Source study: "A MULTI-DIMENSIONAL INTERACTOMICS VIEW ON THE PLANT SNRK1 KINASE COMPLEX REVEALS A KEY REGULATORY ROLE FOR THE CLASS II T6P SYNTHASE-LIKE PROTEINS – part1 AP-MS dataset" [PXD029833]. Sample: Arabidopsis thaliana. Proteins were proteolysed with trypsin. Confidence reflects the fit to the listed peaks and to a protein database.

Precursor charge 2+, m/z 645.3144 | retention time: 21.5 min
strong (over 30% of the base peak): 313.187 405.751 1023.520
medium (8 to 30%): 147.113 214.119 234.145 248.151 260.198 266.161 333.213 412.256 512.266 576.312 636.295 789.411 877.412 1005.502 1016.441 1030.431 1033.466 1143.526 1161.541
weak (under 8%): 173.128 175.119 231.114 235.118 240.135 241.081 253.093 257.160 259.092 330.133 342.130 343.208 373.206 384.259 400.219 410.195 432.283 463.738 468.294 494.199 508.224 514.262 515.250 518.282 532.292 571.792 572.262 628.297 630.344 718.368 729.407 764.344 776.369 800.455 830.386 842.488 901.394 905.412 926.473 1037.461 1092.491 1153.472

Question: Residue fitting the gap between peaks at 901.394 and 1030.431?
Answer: The separation is 129.037, consistent with glutamate (E) at residue mass 129.043.

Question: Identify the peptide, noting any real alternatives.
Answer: KQQEEEEELK
P(correct): 99%

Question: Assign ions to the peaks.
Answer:
147.113,y1+
260.198,y2+
518.282,y4+
776.369,y6+
905.412,y7+
1033.466,y8+
1161.541,y9+
257.160,b2+
514.262,b4+
901.394,b7+
1030.431,b8+
1143.526,b9+
572.262,b9++
1016.441,y8-NH3+
508.224,y8-H2O++
240.135,b2-NH3+

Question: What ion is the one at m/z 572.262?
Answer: The ion b9++ gives the peak at m/z 572.262; it corresponds to the first 9 residues (KQQEEEEEL), charge 2+.